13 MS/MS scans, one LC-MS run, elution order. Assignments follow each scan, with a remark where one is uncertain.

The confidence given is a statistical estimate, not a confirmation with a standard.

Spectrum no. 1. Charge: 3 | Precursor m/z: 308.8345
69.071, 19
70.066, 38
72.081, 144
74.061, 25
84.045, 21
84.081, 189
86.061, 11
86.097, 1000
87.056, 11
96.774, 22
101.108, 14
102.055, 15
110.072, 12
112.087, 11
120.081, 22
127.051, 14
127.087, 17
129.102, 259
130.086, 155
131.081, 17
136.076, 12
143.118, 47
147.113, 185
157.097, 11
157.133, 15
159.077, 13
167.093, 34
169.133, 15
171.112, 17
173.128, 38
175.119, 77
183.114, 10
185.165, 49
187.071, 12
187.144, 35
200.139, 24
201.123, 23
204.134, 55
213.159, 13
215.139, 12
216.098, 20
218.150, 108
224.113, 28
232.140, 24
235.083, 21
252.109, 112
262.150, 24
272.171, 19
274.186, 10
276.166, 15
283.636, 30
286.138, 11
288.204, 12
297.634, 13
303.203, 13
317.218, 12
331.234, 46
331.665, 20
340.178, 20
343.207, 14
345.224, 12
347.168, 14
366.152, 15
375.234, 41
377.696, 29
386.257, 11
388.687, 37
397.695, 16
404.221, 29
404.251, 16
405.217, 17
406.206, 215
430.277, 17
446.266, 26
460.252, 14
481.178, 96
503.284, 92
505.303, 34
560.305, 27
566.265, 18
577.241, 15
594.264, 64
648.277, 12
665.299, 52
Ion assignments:
y1 +K: 147.113
y1²⁺: 74.061
y2 +A: 218.150
y3 +L: 331.234
y4 +D: 446.266
y5 +N: 560.305
y6²⁺ +H(+57.02): 377.696
y7²⁺ +G: 406.206
b2 +LG: 171.112
b5 +H(+57.02)ND: 594.264
b5²⁺: 297.634
y1-H2O: 129.102
y1-NH3: 130.086
y2-H2O: 200.139
y2-NH3: 201.123
y7-NH3²⁺: 397.695
b5-NH3: 577.241
a2: 143.118
a5: 566.265
int(GH(+57.02)-CO): 224.113
int(GH(+57.02)): 252.109
int(GH(+57.02)N): 366.152
int(GH(+57.02)ND): 481.178
imm(K-NH3): 84.081
imm(L/I): 86.097
imm(N): 87.056
imm(K): 101.108
imm(H): 110.072
Possible identities:
#1 LGH(+57.02)NDLAK, medium, 70%
#2 LGHND(+57.02)LAK, very low, 15%
#3 (+57.02)-LGHNDLAK, very low, 10%

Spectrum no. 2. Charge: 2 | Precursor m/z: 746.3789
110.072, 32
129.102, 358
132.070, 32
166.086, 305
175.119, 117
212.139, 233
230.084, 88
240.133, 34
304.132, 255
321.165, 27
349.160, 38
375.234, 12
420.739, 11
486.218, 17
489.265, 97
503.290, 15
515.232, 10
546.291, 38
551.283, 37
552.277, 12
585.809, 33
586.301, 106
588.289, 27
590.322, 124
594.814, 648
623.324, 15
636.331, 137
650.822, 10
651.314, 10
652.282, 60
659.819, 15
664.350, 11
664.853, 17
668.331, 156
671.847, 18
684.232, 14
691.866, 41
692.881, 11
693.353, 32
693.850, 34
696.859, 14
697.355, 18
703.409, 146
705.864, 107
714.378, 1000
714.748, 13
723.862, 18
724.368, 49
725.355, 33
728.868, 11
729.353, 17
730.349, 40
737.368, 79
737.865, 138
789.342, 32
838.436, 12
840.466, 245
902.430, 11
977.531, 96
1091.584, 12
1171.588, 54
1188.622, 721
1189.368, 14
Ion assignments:
y1 +R: 175.119
y3 +TV: 375.234
y4 +Q: 503.290
y5 +S: 590.322
y6 +L: 703.409
y7 +H: 840.466
y7²⁺: 420.739
y8 +H: 977.531
y8²⁺: 489.265
y9 +N: 1091.584
y9²⁺: 546.291
y10 +P: 1188.622
y10²⁺: 594.814
y11²⁺ +M(+15.99): 668.331
b2 +(+57.02)-VM(+15.99): 304.132
b4 +PN: 515.232
b5 +H: 652.282
b6 +H: 789.342
b7 +L: 902.430
y10-NH3: 1171.588
y10-H2O²⁺: 585.809
y10-NH3²⁺: 586.301
y11-CH4SO²⁺: 636.331
y11-NH3²⁺: 659.819
b2-CH4SO: 240.133
b5-CH4SO: 588.289
b7-CH4SO: 838.436
a1: 129.102
precursor-CH4SO²⁺: 714.378
precursor-H2O²⁺: 737.368
precursor-NH3²⁺: 737.865
int(PNH): 349.160
int(PNHH): 486.218
imm(H): 110.072
Possible identities:
#1 (+57.02)-VM(+15.99)PNHHLSQTVR, fairly high, 85%
PTMs: carbamidomethylation on the N-terminus and oxidation on M2
Chemical formula: C62H102N22O19S
Intensity explained: 79%

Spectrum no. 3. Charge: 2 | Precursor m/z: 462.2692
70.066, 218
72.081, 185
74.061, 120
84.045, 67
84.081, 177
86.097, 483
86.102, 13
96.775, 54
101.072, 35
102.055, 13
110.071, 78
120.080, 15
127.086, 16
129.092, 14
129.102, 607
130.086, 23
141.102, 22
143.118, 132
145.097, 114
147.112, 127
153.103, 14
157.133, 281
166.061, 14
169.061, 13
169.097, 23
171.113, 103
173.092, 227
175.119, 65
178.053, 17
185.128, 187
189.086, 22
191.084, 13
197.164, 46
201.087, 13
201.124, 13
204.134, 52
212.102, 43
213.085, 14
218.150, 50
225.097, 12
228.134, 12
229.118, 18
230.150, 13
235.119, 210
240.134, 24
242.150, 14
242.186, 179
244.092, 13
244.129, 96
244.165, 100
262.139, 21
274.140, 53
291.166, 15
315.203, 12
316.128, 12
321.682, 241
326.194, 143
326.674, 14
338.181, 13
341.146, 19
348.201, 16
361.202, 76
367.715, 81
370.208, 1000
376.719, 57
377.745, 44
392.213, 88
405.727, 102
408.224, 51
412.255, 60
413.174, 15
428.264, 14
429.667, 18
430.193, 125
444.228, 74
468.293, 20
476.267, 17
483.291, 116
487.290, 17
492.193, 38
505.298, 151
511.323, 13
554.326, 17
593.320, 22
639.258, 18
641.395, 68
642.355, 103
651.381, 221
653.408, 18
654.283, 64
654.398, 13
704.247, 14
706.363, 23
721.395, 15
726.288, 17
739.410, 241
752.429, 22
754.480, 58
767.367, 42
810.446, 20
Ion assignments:
y1 +K: 147.112
y2 +G: 204.134
y3 +S: 291.166
y4 +T: 392.213
y5 +L: 505.298
y6 +H: 642.355
y6²⁺: 321.682
y7 +P: 739.410
y7²⁺: 370.208
y8 +A: 810.446
y8²⁺: 405.727
b2 +IA: 185.128
y1-H2O: 129.102
y1-NH3: 130.086
y3-NH3: 274.140
y5-H2O: 487.290
y7-H2O: 721.395
y7-H2O²⁺: 361.202
a2: 157.133
int(AP-CO): 141.102
int(AP): 169.097
int(TS): 189.086
int(PH): 235.119
int(PHL): 348.201
imm(P): 70.066
imm(T): 74.061
imm(K-NH3): 84.081
imm(L/I): 86.097
imm(H): 110.071
Possible identities:
#1 IAPHLTSGK, high, 99%
PTMs: none
Chemical formula: C41H70N12O12
Intensity explained: 59%

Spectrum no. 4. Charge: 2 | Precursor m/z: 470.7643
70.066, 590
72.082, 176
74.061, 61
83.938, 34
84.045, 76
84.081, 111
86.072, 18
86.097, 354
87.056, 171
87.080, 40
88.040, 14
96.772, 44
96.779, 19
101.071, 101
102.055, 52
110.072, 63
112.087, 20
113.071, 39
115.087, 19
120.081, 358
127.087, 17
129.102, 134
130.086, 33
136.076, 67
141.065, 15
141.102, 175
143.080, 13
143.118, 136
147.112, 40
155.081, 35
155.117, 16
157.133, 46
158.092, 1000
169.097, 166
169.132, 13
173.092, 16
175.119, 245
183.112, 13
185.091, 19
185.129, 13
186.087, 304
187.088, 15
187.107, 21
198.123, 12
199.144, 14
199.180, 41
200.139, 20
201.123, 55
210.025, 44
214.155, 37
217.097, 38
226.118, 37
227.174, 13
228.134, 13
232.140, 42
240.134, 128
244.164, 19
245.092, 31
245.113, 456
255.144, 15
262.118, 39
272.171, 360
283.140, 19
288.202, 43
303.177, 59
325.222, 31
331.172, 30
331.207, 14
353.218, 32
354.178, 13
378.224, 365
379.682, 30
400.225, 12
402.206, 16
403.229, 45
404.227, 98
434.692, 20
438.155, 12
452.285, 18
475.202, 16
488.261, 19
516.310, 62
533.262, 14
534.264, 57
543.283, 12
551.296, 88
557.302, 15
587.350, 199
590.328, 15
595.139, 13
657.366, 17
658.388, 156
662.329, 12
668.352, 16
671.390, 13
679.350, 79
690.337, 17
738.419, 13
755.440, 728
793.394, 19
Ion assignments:
y1 +R: 175.119
y3 +VE: 403.229
y4 +L: 516.310
y5 +A: 587.350
y6 +A: 658.388
y7 +P: 755.440
y7²⁺: 378.224
b2 +(+57.02)-GA: 186.087
b3 +P: 283.140
b4 +A: 354.178
y7-NH3: 738.419
a1: 87.056
a2: 158.092
a3: 255.144
int(AA-CO): 115.087
int(AP-CO): 141.102
int(AA): 143.080
int(AL-CO): 157.133
int(AP): 169.097
int(AL): 185.129
int(APA): 240.134
int(PAAL): 353.218
int(PAALV): 452.285
imm(P): 70.066
imm(V): 72.082
imm(E-H2O): 84.045
imm(L/I): 86.097
imm(E): 102.055
imm(R-NH3): 112.087
b2+i: 187.088
Possible identities:
#1 (+57.02)-GAPAALVER, medium, 65%

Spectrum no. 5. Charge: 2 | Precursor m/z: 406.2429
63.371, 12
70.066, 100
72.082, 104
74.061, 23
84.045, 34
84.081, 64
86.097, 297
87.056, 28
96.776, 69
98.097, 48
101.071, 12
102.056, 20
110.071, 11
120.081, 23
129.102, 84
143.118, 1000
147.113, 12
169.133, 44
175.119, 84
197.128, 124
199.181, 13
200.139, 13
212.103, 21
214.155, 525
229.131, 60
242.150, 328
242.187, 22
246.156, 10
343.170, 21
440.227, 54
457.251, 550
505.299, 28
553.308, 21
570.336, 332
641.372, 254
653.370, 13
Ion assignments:
y1 +R: 175.119
y2 +A: 246.156
y4 +PN: 457.251
y4²⁺: 229.131
y5 +L: 570.336
y6 +A: 641.372
b2 +(+57.02)-LA: 242.150
y3-NH3: 343.170
y4-NH3: 440.227
y5-NH3: 553.308
a1: 143.118
a2: 214.155
int(PN): 212.103
imm(P): 70.066
imm(L/I): 86.097
imm(N): 87.056
Possible identities:
#1 (+57.02)-LALPNAR, fairly high, 90%
PTMs: carbamidomethylation on the N-terminus
Chemical formula: C35H62N12O10
Intensity explained: 83%

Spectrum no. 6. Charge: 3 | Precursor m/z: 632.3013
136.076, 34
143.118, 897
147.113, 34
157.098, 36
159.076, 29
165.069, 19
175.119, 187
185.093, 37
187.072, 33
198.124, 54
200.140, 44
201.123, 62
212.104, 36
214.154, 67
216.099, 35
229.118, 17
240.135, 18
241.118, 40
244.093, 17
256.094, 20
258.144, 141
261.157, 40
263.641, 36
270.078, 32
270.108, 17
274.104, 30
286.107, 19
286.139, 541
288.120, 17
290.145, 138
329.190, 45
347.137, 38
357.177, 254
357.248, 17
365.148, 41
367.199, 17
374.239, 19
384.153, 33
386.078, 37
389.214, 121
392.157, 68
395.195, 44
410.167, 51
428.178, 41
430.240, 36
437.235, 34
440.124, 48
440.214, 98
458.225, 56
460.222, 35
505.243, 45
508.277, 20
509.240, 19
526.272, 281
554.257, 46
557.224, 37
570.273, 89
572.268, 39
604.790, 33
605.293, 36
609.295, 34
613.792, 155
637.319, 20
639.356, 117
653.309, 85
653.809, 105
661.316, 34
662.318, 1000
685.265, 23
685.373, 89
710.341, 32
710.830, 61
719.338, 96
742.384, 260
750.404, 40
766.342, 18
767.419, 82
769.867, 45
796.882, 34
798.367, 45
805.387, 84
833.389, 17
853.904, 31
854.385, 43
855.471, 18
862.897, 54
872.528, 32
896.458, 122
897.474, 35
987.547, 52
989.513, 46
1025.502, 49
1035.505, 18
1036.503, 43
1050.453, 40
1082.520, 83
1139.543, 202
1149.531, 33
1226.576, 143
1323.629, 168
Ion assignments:
y1 +R: 175.119
y2 +D: 290.145
y3 +V: 389.214
y4 +H: 526.272
y4²⁺: 263.641
y5 +I: 639.356
y6 +Q: 767.419
y7 +E: 896.458
y8 +E: 1025.502
y9 +G: 1082.520
y10 +G: 1139.543
y10²⁺: 570.273
y11 +S: 1226.576
y11²⁺: 613.792
y12 +P: 1323.629
y12²⁺: 662.318
y13²⁺ +N: 719.338
y14²⁺ +T: 769.867
y15²⁺ +A: 805.387
y16²⁺ +D: 862.897
b2 +(+57.02)-LD: 286.139
b3 +A: 357.177
b4 +T: 458.225
b5 +N: 572.268
y11-H2O²⁺: 604.790
y12-H2O²⁺: 653.309
y12-NH3²⁺: 653.809
y13-H2O²⁺: 710.341
y13-NH3²⁺: 710.830
y16-NH3²⁺: 854.385
b4-H2O: 440.214
b5-H2O: 554.257
a1: 143.118
a2: 258.144
int(PS-CO): 157.098
int(DA-CO): 159.076
int(PS): 185.093
int(DA): 187.072
int(NP): 212.104
int(TN): 216.099
int(GGE): 244.093
int(DAT-H2O): 270.108
int(DAT): 288.120
int(PSGGE): 428.178
int(PSGGEE): 557.224
y11-H2O²⁺+i: 605.293
Possible identities:
#1 (+57.02)-LDATNPSGGEEQIHVDR, fairly high, 85%
PTMs: carbamidomethylation on the N-terminus
Chemical formula: C77H123N25O31
Intensity explained: 74%

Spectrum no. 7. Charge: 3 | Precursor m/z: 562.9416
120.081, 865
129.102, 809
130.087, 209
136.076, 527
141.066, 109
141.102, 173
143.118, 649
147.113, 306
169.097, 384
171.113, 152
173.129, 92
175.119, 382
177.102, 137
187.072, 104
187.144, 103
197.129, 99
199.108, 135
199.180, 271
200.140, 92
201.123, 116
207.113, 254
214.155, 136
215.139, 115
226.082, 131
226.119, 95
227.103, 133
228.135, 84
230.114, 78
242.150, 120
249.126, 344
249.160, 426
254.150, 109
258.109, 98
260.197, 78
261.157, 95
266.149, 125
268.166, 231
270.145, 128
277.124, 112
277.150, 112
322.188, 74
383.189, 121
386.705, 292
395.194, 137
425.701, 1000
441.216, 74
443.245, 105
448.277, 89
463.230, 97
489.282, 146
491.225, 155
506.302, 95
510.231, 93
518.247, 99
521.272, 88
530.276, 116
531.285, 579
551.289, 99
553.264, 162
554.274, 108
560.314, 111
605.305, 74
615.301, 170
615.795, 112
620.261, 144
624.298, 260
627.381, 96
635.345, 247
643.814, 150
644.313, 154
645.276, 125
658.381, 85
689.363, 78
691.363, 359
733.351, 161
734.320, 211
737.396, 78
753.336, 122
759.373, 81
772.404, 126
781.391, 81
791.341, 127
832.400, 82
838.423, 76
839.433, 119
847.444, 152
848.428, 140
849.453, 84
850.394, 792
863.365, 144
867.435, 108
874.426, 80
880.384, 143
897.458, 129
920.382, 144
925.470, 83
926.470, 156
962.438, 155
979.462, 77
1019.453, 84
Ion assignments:
y1 +R: 175.119
y5: 734.320
y6 +G: 791.341
y7 +E: 920.382
y8 +V: 1019.453
y8²⁺: 510.231
y11²⁺ +PAV: 643.814
b2 +EG: 187.072
b4-H2O: 383.189
b6-H2O: 551.289
imm(Y): 136.076
y11²⁺+i: 644.313
Possible identities:
#1 EGITPAVVEGDSYH(+57.02)R, very low, 30%
#2 EGITPAVVEGD(+57.02)SYHR, very low, 10%

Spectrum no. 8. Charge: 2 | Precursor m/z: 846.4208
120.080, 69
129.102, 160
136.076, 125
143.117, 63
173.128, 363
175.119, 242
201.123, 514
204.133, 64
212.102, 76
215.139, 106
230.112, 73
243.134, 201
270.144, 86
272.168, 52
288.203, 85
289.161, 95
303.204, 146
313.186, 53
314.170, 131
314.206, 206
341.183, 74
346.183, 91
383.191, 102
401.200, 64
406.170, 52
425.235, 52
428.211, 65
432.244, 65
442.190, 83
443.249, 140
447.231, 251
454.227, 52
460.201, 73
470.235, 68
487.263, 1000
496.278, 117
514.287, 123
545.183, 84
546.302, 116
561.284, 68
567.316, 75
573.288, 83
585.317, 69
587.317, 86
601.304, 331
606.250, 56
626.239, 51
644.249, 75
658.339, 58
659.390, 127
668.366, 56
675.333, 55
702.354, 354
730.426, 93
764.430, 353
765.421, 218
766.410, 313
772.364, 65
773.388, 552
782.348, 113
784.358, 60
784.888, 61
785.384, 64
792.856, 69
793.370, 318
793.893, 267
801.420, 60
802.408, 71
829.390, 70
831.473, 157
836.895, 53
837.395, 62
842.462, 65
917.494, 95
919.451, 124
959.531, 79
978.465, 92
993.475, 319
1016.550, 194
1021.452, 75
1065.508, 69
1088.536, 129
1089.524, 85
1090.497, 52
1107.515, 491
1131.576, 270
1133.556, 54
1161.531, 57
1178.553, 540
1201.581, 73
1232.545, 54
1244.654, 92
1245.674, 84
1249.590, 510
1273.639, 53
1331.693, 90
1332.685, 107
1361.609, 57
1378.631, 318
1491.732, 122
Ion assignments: no assignments
Possible identities: no peptide assigned

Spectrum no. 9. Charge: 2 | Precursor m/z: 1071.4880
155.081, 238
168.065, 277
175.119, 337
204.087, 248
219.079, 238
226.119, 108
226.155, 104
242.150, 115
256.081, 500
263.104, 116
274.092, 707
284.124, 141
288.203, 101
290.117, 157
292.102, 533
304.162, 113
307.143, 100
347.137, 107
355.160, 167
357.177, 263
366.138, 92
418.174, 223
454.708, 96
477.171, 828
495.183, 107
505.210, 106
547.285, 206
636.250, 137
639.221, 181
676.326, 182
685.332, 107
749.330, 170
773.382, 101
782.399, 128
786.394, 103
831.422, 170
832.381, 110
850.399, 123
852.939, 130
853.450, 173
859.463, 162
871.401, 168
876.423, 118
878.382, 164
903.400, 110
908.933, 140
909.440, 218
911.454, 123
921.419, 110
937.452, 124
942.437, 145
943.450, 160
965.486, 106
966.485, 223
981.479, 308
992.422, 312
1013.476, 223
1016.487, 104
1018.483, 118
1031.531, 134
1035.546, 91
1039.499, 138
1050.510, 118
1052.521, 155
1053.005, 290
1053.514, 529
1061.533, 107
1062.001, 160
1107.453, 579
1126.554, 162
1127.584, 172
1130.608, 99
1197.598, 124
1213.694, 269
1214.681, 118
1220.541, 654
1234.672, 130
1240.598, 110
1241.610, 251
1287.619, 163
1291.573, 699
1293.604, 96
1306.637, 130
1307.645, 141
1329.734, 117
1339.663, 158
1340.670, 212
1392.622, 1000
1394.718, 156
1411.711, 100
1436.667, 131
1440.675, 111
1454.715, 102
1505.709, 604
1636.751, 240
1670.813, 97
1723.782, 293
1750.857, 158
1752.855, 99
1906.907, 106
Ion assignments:
y1 +R: 175.119
y2 +E: 304.162
y5 +GSV: 547.285
y6 +E: 676.326
y8 +SD: 878.382
y9 +N: 992.422
y10 +D: 1107.453
y11 +L: 1220.541
y12 +A: 1291.573
y13 +T: 1392.622
y14 +L: 1505.709
y15 +M: 1636.751
y16 +S: 1723.782
b2 +AM(+15.99): 219.079
b3 +A: 290.117
b4 +Q: 418.174
b5 +S: 505.210
b6 +M: 636.250
b7 +L: 749.330
b9 +TA: 921.419
b2-CH4SO: 155.081
b3-CH4SO: 226.119
b7-CH4SO: 685.332
b9-H2O: 903.400
b10-H2O: 1016.487
int(M(+15.99)AQ): 347.137
Possible identities:
#1 AM(+15.99)AQSMLTALDNSDEGSVER via the M+1 peak, fairly high, 90%
PTMs: oxidation on M2
Chemical formula: C84H141N25O36S2
Intensity explained: 35%

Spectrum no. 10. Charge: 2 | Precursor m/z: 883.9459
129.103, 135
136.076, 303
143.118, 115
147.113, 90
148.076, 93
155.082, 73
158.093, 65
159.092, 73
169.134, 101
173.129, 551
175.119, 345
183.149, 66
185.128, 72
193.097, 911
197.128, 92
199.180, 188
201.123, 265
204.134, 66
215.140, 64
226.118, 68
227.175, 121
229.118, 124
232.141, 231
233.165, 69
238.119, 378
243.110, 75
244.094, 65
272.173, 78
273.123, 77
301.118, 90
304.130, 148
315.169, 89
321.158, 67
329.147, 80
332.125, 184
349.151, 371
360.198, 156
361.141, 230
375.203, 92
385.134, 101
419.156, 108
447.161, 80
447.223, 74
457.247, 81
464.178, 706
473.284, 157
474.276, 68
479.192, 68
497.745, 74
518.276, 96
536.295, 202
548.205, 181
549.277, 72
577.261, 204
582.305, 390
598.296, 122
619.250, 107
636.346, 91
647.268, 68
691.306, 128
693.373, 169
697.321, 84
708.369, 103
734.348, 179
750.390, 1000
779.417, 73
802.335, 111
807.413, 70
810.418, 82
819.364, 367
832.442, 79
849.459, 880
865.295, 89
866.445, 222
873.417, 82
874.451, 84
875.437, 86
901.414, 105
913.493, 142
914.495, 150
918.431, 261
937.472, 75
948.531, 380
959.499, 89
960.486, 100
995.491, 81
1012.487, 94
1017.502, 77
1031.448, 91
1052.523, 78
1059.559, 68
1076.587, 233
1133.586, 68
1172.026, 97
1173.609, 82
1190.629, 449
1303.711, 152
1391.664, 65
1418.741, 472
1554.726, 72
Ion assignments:
y1 +R: 175.119
y2 +G: 232.141
y3 +Q: 360.198
y4 +L: 473.284
y5 +Y: 636.346
y6 +G: 693.373
y7 +G: 750.390
y8 +V: 849.459
y9 +V: 948.531
y10 +Q: 1076.587
y11 +N: 1190.629
y12 +L: 1303.711
y13 +D: 1418.741
b2 +(+57.02)-YQ: 349.151
b3 +D: 464.178
b4 +L: 577.261
b5 +N: 691.306
b6 +Q: 819.364
b7 +V: 918.431
b8 +V: 1017.502
y1-NH3: 158.093
y10-NH3: 1059.559
y11-NH3: 1173.609
b2-NH3: 332.125
b6-NH3: 802.335
b7-NH3: 901.414
a1: 193.097
a2: 321.158
precursor-NH3²⁺: 875.437
int(DL-CO): 201.123
int(DL): 229.118
int(NQ): 243.110
int(QD): 244.094
imm(Y): 136.076
Possible identities:
#1 (+57.02)-YQDLNQVVGGYLQGR, low, 50%

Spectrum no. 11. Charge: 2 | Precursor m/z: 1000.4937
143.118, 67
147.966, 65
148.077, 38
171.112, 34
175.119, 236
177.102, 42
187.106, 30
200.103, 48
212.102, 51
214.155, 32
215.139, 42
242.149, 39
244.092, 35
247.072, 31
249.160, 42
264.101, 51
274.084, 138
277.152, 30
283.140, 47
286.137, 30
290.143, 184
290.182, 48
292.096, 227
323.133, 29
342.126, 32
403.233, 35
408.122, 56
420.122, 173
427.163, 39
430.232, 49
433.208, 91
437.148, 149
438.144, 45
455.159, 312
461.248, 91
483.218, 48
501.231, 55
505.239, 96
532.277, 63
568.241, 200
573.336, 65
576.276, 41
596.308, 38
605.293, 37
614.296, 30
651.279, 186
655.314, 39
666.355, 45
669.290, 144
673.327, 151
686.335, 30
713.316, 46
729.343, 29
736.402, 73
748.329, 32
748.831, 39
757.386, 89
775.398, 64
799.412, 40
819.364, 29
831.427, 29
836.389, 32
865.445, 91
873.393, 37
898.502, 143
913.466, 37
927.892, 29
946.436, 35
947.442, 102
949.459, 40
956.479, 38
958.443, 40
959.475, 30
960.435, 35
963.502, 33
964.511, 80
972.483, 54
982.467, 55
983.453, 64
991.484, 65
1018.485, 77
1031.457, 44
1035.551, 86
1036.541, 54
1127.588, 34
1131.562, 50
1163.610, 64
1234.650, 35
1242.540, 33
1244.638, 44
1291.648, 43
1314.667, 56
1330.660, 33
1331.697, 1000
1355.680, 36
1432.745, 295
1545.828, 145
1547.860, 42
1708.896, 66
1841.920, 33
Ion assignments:
y1 +R: 175.119
y2 +D: 290.143
y3 +I: 403.233
y5 +GL: 573.336
y6 +Y: 736.402
y7 +E: 865.445
y8 +V: 964.511
y9 +A: 1035.551
y10 +Q: 1163.610
y11 +A: 1234.650
y12 +P: 1331.697
y12²⁺: 666.355
y13 +T: 1432.745
y14 +L: 1545.828
y15 +Y: 1708.896
b2 +(+57.02)-M(+15.99)S: 292.096
b3 +Y: 455.159
b4 +L: 568.241
b5 +T: 669.290
y12-NH3: 1314.667
b2-H2O: 274.084
b3-H2O: 437.148
b5-CH4SO: 605.293
b5-H2O: 651.279
b6-H2O: 748.329
b7-H2O: 819.364
b8-H2O: 947.442
b9-CH4SO: 972.483
b9-H2O: 1018.485
a2: 264.101
a3: 427.163
precursor-H2O²⁺: 991.484
int(AV-CO): 143.118
int(AV): 171.112
int(AQ): 200.103
int(LT): 215.139
int(PAQAVE): 596.308
Possible identities:
#1 (+57.02)-M(+15.99)SYLTPAQAVEYGLIDR, medium, 70%

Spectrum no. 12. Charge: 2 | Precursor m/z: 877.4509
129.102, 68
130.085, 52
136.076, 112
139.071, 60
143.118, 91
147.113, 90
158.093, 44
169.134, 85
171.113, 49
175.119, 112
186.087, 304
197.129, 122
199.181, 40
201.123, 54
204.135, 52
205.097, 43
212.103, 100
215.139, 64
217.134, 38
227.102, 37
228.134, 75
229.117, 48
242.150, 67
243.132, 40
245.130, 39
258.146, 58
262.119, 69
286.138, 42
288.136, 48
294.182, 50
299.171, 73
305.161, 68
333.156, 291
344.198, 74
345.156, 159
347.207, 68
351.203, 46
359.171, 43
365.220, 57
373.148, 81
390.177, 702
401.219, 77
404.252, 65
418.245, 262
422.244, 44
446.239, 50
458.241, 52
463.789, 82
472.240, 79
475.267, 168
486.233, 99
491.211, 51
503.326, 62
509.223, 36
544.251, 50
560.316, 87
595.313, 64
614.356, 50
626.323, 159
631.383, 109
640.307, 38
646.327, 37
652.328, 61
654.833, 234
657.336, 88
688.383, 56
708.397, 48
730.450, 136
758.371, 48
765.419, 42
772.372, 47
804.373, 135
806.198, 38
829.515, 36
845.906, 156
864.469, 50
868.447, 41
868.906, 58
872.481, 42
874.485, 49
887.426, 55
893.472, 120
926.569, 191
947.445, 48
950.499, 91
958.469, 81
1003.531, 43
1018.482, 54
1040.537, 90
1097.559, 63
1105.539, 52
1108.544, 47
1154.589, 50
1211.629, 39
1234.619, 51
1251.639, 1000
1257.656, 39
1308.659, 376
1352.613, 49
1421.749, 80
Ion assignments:
y1 +K: 147.113
y2 +F: 294.182
y3 +A: 365.220
y5 +TE: 595.313
y6 +L: 708.397
y8 +GQ: 893.472
y9 +F: 1040.537
y10 +N: 1154.589
y11 +P: 1251.639
y11²⁺: 626.323
y13 +GL: 1421.749
b2 +(+57.02)-AG: 186.087
b3 +F: 333.156
b4 +G: 390.177
y1-H2O: 129.102
y1-NH3: 130.085
y3-H2O: 347.207
y11-NH3: 1234.619
a2: 158.093
a3: 305.161
precursor-H2O²⁺: 868.447
int(GFG): 262.119
int(GQL): 299.171
int(PNF): 359.171
int(FGQL): 446.239
int(QLTE): 472.240
int(PNFGQ): 544.251
int(PNFGQL): 657.336
Possible identities:
#1 (+57.02)-AGFGLPNFGQLTEAFK, medium, 70%

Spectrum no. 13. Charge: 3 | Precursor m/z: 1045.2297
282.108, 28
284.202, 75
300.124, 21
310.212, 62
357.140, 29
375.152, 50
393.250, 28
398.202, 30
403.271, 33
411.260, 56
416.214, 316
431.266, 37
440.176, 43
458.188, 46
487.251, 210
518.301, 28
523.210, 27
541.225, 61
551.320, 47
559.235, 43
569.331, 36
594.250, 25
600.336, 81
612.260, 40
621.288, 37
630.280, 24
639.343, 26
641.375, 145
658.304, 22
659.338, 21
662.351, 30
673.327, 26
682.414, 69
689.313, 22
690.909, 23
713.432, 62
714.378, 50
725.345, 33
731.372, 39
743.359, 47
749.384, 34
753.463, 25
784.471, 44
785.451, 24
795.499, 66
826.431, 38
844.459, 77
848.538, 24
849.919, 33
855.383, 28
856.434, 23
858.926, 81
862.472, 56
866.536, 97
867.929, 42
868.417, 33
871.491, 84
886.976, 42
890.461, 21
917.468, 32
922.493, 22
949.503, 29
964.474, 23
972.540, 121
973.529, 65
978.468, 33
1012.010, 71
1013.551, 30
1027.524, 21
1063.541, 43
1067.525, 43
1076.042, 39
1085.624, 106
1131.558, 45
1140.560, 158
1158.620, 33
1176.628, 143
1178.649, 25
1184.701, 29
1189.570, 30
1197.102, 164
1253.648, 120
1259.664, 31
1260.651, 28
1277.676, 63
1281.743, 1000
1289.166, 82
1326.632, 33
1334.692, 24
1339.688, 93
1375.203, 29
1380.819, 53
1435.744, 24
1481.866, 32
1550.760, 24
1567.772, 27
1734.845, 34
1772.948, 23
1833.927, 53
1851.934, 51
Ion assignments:
y4: 416.214
y5 +A: 487.251
y6 +L: 600.336
y9 +SAL: 871.491
y10 +T: 972.540
y11 +L: 1085.624
y12 +V: 1184.701
y13 +P: 1281.743
y13²⁺: 641.375
y14 +V: 1380.819
y14²⁺: 690.909
y15 +T: 1481.866
b3 +LVA: 284.202
b4 +F: 431.266
b5 +S: 518.301
b7 +GS: 662.351
b8 +S: 749.384
b9 +I: 862.472
b10 +S: 949.503
b11 +N: 1063.541
b12 +I: 1176.628
b13 +T: 1277.676
b14 +G: 1334.692
b15 +T: 1435.744
b16 +D: 1550.760
b19 +TTV: 1851.934
y4-H2O: 398.202
b8-H2O: 731.372
b9-H2O: 844.459
b12-H2O: 1158.620
b13-H2O: 1259.664
b13-NH3: 1260.651
b18-H2O: 1734.845
b19-H2O: 1833.927
a4: 403.271
int(PVL): 310.212
int(TGTD): 375.152
int(PVLT): 411.260
int(PVLTSA): 569.331
Possible identities:
#1 LVAFSGSSISNITGTDTTVPVLTSALLAPDGK via the M+1 peak, high, 99%
PTMs: none
Chemical formula: C138H230N34O48
Intensity explained: 56%

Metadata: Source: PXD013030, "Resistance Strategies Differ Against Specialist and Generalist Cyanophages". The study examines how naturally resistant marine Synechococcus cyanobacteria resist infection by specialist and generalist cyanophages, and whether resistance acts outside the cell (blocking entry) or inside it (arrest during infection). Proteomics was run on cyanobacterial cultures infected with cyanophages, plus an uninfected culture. Sample conditions: organism: Synechococcus; treatment: cyanophage infection. Protein cleavage by trypsin. Note that the data were acquired on Q Exactive with HCD fragmentation.